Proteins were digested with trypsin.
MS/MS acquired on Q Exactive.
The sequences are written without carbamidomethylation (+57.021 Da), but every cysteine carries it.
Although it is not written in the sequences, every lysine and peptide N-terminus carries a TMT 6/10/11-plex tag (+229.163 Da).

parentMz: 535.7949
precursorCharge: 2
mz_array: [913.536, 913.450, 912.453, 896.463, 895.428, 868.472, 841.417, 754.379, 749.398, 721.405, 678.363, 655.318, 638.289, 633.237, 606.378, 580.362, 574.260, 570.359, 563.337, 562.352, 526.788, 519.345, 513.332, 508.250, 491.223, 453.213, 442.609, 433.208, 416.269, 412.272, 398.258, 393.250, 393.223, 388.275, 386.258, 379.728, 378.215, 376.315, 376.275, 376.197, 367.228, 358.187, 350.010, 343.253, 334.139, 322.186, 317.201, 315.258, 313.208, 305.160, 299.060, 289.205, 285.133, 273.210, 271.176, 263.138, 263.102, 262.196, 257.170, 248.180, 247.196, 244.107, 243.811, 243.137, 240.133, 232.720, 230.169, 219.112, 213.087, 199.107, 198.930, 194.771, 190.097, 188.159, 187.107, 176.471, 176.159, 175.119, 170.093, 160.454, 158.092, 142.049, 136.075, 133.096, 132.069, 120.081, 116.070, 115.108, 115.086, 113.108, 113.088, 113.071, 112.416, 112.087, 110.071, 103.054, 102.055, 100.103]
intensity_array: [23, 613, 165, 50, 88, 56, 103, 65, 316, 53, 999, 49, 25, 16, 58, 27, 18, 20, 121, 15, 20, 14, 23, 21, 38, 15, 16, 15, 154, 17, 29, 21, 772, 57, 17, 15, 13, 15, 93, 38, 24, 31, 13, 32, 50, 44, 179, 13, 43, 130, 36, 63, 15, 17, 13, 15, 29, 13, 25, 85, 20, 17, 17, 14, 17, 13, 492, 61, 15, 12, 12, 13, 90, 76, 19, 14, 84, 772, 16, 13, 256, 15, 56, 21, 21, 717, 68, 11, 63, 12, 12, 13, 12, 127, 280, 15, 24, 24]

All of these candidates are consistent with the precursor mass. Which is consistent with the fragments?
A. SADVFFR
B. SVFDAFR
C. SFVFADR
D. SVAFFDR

Answer: B, SVFDAFR. Totals of matched b and y ions: 6 for A, 12 for B, 6 for C and 6 for D.

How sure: 99%
Assignments: {"b4+": 678.363, "y1+": 175.119, "y3+": 393.223, "imm. F": 120.081, "whole tag": 230.169, "b5+": 749.398, "y1-NH3+": 158.092, "b1+": 317.201, "b2+": 416.269, "y2-NH3+": 305.160, "imm. R-NH3": 112.087, "b3+": 563.337, "y6+": 754.379, "a1+": 289.205, "int AF": 219.112, "a2+": 388.275, "a6+": 868.472, "a5+": 721.405, "int FDA": 334.139, "b6+": 896.463, "y5+": 655.318, "y2+": 322.186, "y3-NH3+": 376.197, "y4-NH3+": 491.223, "int FD": 263.102, "b2-H2O+": 398.258, "y5-NH3+": 638.289, "y4+": 508.250, "parent-H2O++": 526.788, "int VFDA": 433.208}